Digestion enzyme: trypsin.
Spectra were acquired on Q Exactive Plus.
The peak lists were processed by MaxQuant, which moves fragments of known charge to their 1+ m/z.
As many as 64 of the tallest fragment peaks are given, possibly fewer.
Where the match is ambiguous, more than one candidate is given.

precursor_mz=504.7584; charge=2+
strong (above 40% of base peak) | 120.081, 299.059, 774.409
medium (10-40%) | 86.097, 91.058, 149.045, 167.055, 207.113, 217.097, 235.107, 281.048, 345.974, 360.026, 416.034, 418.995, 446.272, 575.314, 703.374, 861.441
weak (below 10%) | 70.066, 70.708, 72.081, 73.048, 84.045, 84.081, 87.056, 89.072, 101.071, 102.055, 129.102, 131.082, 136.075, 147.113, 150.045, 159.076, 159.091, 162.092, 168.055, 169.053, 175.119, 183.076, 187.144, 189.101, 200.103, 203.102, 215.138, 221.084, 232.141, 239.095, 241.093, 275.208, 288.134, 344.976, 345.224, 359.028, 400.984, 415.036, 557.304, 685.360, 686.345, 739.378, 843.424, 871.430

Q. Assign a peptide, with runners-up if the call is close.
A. FSAQETLGR 99%

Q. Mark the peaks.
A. 120.081 is imm F; 774.409 is y7; 575.314 is y5; 861.441 is y8; 207.113 is a2; 703.374 is y6; 217.097 is b2-H2O; 446.272 is y4; 86.097 is imm L/I; 235.107 is b2; 685.360 is y6-H2O; 686.345 is y6-NH3; 232.141 is y2; 200.103 is internal AQ; 288.134 is b3-H2O; 843.424 is y8-H2O; 101.071 is imm Q; 345.224 is y3; 175.119 is y1; 159.076 is internal SA; 557.304 is y5-H2O; 131.082 is internal SA-CO; 84.045 is imm E-H2O; 102.055 is imm E; 187.144 is internal TL-CO; 215.138 is internal TL

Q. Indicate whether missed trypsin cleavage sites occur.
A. Count: 0.

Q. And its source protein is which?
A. SusC-like TonB-dependent receptor (Fjoh_0403, A5FMY7), residues 421 to 429.

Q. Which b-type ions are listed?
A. b2.